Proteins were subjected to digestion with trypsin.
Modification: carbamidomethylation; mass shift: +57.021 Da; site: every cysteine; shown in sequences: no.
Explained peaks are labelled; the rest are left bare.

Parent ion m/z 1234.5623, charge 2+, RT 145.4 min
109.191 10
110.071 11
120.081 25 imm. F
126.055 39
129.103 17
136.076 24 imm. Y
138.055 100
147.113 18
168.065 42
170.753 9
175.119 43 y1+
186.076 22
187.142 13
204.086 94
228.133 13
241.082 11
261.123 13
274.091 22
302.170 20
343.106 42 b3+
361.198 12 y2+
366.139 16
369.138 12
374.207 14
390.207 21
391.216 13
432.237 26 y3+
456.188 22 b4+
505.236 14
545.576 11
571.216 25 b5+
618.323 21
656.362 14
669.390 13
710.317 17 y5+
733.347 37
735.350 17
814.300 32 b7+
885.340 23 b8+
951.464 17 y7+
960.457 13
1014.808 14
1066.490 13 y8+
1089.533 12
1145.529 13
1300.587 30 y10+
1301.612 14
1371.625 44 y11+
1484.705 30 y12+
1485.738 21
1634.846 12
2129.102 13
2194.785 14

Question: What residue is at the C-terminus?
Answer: Arginine, R.

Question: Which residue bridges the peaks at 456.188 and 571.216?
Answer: They sit 115.028 apart, and that matches aspartate (D) (residue mass 115.027).

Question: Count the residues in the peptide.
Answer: 21 residues in total.

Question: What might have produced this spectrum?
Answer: [Gln->pyro-Glu]-QACLDQDAVIASFDQLYDAWR
Confidence: 0.99
Other candidates: none in contention

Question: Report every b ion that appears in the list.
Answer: b3, b4, b5, b7 and b8.

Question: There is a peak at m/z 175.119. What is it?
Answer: Ion y1+ is the peak at m/z 175.119: the last residue (R), charge 1+.

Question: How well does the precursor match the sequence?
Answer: The computed m/z is 1234.5630; the error is therefore -0.6 ppm.